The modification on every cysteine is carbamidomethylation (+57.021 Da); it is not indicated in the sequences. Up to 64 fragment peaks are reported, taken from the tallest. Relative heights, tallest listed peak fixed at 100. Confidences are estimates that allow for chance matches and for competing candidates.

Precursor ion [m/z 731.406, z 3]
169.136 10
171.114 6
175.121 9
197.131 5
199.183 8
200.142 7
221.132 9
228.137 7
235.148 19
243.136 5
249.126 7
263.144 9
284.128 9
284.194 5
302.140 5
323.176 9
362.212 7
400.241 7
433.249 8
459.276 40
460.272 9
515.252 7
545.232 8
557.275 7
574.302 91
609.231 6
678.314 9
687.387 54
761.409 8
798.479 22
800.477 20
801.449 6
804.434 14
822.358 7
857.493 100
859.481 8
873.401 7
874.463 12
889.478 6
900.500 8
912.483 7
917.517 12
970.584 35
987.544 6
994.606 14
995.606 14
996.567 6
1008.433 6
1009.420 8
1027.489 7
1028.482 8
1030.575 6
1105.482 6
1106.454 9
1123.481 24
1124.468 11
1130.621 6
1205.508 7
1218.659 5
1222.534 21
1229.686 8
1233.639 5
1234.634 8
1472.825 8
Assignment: VYESAAVGSVVLQVTALDKDK - 90%
Elemental formula: C97H162N24O33
Monoisotopic mass: 2191.1736 Da
Explained intensity: 18%
Bond coverage: 5 of 20
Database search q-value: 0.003
Species: Homo sapiens
Order not shown by the fragments: V1-Y2, E3-S4, A5-V7, G8-V10, L12-K21
Matched peaks:
- a2, 235.148
- b2, 263.144
- y17(2+), 857.493
- y10, 1130.621
- y11, 1229.686
- y14, 1472.825

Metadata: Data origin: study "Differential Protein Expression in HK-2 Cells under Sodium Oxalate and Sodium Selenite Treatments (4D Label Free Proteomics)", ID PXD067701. The origin of the sample is Homo sapiens. Sample conditions: strain: HK-2; material: cells. Enzymatic digestion was performed using trypsin. The fragmentation method was HCD, and the measurements were made on Q Exactive.